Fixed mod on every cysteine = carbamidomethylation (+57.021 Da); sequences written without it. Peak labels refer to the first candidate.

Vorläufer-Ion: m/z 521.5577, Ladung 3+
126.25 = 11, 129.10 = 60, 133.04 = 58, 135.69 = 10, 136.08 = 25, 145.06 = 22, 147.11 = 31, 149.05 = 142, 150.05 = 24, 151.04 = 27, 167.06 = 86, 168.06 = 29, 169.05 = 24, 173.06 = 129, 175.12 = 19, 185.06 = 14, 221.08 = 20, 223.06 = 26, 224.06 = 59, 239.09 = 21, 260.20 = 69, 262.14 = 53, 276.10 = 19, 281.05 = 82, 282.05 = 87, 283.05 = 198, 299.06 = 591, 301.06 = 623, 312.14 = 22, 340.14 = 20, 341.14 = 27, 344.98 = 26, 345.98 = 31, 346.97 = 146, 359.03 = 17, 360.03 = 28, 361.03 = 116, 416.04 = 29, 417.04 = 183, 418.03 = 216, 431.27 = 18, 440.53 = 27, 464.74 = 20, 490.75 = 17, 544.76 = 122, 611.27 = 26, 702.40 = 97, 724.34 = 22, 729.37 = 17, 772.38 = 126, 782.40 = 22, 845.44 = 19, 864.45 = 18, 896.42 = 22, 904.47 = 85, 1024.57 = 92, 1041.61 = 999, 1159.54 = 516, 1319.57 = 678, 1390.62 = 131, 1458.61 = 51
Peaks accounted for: C(cam) immonium = 133.04, a2 = 145.06, b2 = 173.06, y1 = 175.12, y11+++ = 440.53, y8++ = 464.74, y9++ = 544.76, y7 = 772.38, y10 = 1159.54, y11 = 1319.57, y12 = 1390.62
Candidate sequences:
* DGACACRPGWAGER - 0.99
Precursor mass error: -0.1 ppm | Bond coverage: 7 of 13 | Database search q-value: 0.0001 | Taxon: Trichoplusia ni | Order not fixed by the main ion series: D1-G2, P8-E13

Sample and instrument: The study covers Spodoptera frugiperda and Trichoplusia ni. Sample details: strain: High Five; material: cells; extract: tryptic peptides, high pH reversed-phase prefractionated; method: MaxQuant Andromeda peak list, HCD FTMS. The proteins underwent trypsin digestion. The peak lists were processed by MaxQuant, which moves fragments of known charge to their 1+ m/z.